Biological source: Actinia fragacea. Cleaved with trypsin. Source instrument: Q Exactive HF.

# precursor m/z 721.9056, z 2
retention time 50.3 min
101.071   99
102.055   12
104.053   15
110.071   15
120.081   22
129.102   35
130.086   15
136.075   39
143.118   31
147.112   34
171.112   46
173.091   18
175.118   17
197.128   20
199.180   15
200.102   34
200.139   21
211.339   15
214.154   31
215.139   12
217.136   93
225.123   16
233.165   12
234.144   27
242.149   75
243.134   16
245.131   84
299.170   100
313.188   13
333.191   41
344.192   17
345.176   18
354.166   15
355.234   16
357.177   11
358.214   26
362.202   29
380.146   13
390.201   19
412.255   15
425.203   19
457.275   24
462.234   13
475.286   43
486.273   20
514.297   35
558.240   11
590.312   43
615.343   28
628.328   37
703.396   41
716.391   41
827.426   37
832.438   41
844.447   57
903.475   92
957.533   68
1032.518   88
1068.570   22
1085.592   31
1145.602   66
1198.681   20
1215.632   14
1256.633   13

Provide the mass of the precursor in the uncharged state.
The m/z less the proton mass (1.00728), all multiplied by 2, is 1441.797 Da.

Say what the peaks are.
147.11: y1 +K, 457.28: y4 +PNV, 514.30: y5 +G, 615.34: y6 +T, 716.39: y7 +T, 844.45: y8 +Q, 957.53: y9 +I, 1085.59: y10 +Q, 1198.68: y11 +L, 245.13: b2 +ML, 358.21: b3 +L, 486.27: b4 +Q, 129.10: y1-H2O, 130.09: y1-NH3, 299.17: y6-H2O++, 827.43: y8-NH3, 1068.57: y10-NH3, 217.14: a2, 355.23: internal LLQ, 357.18: internal TTGP, 101.07: immonium Q, 104.05: immonium M

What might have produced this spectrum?
MLLQIQTTGPNVK, confident
Likely interfering peptide: VAQLEAEIDIQSK, 2+, precursor 722.39. Ions: 171.11: b2, 234.14: y2, 362.20: y3, 412.26: b4, 475.29: y4, 590.31: y5, 703.40: y6, 832.44: y7, 903.48: y8, 1032.52: y9, 1145.60: y10